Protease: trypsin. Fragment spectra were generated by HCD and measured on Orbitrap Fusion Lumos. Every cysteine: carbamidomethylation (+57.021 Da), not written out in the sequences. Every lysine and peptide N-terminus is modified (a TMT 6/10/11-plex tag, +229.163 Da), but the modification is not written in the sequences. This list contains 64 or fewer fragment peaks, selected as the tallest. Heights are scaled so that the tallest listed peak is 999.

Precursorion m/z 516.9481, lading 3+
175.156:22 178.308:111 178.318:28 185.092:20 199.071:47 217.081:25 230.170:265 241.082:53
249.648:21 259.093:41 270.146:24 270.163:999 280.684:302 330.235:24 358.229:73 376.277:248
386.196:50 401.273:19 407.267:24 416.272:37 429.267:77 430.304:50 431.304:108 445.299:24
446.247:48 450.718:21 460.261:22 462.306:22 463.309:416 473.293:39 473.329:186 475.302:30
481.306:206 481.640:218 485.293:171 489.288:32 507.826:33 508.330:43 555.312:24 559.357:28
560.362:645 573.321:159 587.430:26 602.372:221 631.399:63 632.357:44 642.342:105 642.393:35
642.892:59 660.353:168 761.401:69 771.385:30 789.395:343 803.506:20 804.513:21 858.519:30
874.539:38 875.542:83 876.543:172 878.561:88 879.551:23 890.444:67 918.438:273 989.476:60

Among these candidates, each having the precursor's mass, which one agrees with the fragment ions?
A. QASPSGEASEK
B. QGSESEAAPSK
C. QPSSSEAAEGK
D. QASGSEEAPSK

Answer: D
The matched b and y ions number 3 for A, 8 for B, 2 for C and 12 for D.

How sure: very high
Marked peaks:
m/z 185.092: PS internal
m/z 199.071: SE-H2O internal
m/z 217.081: SE internal
m/z 230.170: whole tag
m/z 241.082: EE-H2O internal
m/z 259.093: EE internal
m/z 280.684: y3++
m/z 330.235: a1
m/z 358.229: b1
m/z 376.277: y1
m/z 401.273: a2
m/z 429.267: b2
m/z 445.299: y2-H2O
m/z 463.309: y2
m/z 555.312: b4-H2O
m/z 560.362: y3
m/z 573.321: b4
m/z 631.399: y4
m/z 632.357: a5
m/z 642.342: b5-H2O
m/z 660.353: b5
m/z 761.401: a6
m/z 771.385: b6-H2O
m/z 789.395: b6
m/z 890.444: a7
m/z 918.438: b7
m/z 989.476: b8